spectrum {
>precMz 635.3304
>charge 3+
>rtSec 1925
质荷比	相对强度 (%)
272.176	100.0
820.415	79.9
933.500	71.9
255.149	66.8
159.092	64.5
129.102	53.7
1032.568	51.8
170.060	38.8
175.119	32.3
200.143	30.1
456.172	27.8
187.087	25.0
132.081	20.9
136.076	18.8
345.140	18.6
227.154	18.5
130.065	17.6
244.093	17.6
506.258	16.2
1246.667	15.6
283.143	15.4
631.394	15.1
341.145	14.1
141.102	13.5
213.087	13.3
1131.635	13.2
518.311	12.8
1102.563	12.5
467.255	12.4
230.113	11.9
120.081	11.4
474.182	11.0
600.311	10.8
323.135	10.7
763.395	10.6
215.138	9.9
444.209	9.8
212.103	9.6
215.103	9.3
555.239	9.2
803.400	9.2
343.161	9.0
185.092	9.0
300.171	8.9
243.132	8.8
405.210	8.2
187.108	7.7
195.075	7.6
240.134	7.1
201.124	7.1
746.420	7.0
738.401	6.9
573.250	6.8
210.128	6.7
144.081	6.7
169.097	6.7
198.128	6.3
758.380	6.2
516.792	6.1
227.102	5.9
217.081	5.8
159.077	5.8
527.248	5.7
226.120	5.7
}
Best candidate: WIETQDVVLGEKTTER
Assignment confidence: very strong, 99%
Other candidates: nothing close
Theoretical neutral mass: 1902.9687 Da; Share of listed intensity explained: 52%; Backbone bonds with an ion: 10 of 15; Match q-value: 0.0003; Order not fixed by the main ion series: W1-I2, E3-Q5, E11-K12, T14-E15
Assignments: 272.176 a2, 820.415 y7, 933.500 y8, 159.092 imm(W), 1032.568 y9, 175.119 y1, 345.140 int(TQD), 244.093 int(QD), 506.258 y4, 1246.667 y11, 1131.635 y10, 467.255 y8 2+, 230.113 int(TQ), 474.182 int(ETQD), 763.395 y6, 215.138 int(IE-CO), 444.209 int(TQDV), 212.103 int(TQ-H2O), 215.103 int(DV), 343.161 int(QDV), 300.171 b2, 243.132 int(IE), 405.210 y3, 187.108 int(DV-CO), 516.792 y9 2+

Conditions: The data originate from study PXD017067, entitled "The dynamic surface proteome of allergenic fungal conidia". Sample details: organism: Alternaria alternata; material: resting conidia. The protein sample was treated with trypsin for digestion. Spectra were acquired on Q Exactive.